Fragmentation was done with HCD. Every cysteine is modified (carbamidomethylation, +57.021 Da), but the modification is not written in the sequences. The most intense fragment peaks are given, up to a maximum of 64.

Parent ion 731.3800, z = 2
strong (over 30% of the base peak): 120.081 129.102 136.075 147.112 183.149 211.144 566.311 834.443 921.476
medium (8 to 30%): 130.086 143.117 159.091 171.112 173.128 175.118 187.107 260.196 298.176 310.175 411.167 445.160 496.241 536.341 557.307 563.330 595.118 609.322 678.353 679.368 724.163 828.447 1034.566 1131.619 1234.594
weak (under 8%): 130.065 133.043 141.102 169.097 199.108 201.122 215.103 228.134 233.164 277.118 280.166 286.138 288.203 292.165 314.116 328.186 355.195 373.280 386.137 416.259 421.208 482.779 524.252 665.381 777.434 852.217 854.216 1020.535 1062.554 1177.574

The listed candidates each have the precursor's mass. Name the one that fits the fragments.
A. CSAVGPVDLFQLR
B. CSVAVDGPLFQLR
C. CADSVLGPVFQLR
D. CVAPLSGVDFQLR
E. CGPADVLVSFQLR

(D)
Matched b and y ions per candidate: 4 for A, 4 for B, 4 for C, 11 for D and 4 for E.

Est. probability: 99%
Assignments:
  921.48 y8
  120.08 F immonium
  183.15 internal PL-CO
  834.44 y7
  566.31 y10++
  211.14 internal PL
  678.35 y5
  298.18 internal PLS
  1034.57 y9
  563.33 y4
  1131.62 y10
  557.31 y10-H2O++
  175.12 y1
  187.11 internal VD-CO
  173.13 internal LS-CO
  143.12 internal VA-CO
  171.11 internal VA
  201.12 internal LS
  141.10 internal AP-CO
  215.10 internal VD
  133.04 a1
  355.20 internal PLSG
  777.43 y6
  280.17 internal PLS-H2O
  169.10 internal AP
  288.20 y2
  416.26 y3